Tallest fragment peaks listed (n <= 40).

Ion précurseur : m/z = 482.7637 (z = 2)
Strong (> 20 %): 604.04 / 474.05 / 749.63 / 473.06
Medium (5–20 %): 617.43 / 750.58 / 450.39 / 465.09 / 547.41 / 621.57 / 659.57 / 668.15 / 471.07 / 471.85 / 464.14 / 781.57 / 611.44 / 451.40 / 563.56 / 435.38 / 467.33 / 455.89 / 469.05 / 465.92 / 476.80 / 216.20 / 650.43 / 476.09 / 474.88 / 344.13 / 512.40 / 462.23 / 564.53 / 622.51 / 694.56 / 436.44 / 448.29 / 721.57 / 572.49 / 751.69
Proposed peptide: SQQSVFLR (likely, 80%)
Annotated peaks: 435.38 is y3+, 621.57 is y5+, 749.63 is y6+, 216.20 is b2+, 344.13 is b3+, 512.40 is b5-H2O+, 659.57 is b6-H2O+, 474.05 is parent-H2O++, 622.51 is y5+ isotope, 750.58 is y6+ isotope

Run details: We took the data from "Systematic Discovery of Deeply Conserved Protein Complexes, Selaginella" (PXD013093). The sample was obtained from Selaginella moellendorffii. Sample details: run type: fraction series; material: green tissue; extract: native protein extract, size exclusion chromatography; fraction: SEC fraction 12. The peptides result from digestion with trypsin. MS/MS acquired on Orbitrap Fusion Lumos. Expect fragment mass errors of up to 0.5 m/z.